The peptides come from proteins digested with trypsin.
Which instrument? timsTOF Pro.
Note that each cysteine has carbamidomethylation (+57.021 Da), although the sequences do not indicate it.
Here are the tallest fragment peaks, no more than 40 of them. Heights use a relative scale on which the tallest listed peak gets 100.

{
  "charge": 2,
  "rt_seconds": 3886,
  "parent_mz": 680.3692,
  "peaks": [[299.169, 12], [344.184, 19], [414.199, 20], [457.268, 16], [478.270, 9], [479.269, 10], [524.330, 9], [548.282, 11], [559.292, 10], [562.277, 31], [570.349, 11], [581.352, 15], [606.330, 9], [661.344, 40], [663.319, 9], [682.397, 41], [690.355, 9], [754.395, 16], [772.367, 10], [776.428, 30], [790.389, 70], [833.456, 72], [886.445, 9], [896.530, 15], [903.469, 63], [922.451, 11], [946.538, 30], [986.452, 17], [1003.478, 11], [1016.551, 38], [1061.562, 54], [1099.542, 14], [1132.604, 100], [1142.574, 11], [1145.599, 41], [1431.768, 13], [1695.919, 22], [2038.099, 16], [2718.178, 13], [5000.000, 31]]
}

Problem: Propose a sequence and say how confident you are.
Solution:
- NIADLGGLQTMVK	99%

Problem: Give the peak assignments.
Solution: b3 (299.169) | b4 (414.199) | y4 (478.270) | y5 (606.330) | b8 (754.395) | y7 (776.428) | y8 (833.456) | y9 (946.538) | y10 (1061.562) | y11 (1132.604)
Probable second peptide in the scan: EVNPHLFTMATLTGHVIR (3+), giving y4 (524.330) | y5 (581.352) | y6 (682.397) | b6 (690.355) | y8 (896.530)